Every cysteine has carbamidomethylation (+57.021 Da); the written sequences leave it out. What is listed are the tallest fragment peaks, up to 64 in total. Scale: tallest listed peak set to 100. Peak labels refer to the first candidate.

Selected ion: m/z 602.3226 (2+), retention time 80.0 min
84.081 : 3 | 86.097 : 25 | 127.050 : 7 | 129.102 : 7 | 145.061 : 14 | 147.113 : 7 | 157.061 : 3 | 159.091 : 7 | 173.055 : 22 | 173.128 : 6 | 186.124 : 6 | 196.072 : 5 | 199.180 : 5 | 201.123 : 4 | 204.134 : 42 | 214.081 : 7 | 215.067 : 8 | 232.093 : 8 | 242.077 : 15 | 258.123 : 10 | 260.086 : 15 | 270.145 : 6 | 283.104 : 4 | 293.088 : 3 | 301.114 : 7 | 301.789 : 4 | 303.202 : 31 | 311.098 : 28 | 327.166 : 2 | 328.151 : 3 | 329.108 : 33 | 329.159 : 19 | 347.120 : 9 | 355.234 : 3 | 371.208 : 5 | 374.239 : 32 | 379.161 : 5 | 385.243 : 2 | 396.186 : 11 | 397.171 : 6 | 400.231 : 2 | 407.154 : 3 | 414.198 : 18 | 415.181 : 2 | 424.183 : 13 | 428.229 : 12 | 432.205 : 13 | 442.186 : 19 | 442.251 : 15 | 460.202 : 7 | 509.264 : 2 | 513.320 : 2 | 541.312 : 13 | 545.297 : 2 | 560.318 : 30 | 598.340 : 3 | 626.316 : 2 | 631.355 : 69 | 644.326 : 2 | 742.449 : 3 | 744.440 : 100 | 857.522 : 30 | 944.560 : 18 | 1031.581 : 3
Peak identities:
147.113  y1+ +K
204.134  y2+ +G
303.202  y3+ +V
374.239  y4+ +A
560.318  y5+ +W
631.355  y6+ +A
744.440  y7+ +I
857.522  y8+ +I
944.560  y9+ +S
1031.581  y10+ +S
173.055  b2+ +N[+0.9840]G
260.086  b3+ +S
347.120  b4+ +S
460.202  b5+ +I
644.326  b7+ +IA
129.102  y1-H2O+
186.124  y2-H2O+
242.077  b3-H2O+
329.108  b4-H2O+
626.316  b7-H2O+
145.061  a2+
232.093  a3+
432.205  a5+
173.128  int(SI-CO)
201.123  int(SI)
258.123  int(AW)
329.159  int(AWA)
371.208  int(IAW)
385.243  int(SIIA)
428.229  int(AWAV)
84.081  Imm-K-NH3
86.097  Imm-L/I
159.091  Imm-W
Top hit: N[+0.9840]GSSIIAWAVGK
Posterior probability: 0.99
Modifications: deamidation on N1
Formula: C54H86N14O17
Calculated mass: 1202.6295 Da
Share of listed intensity explained: 74%
Cleavages seen: 10 of 11
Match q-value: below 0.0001
Protein: Vacuolar aminopeptidase 1 (SMACR_04402, A0A8S8ZKZ4)
Taxon: Sordaria macrospora
Observed mass: 1202.631 Da
Order not shown by the fragments: N1-G2

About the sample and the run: This one is from Sordaria macrospora. Sample conditions: strain: R19027 (wild type); genotype: wild type; genome: PRJNA391581; material: mycelium; time: 7 days; medium: BMM liquid medium; method: trypsin digestion, pH 8. Protein digestion was performed with trypsin.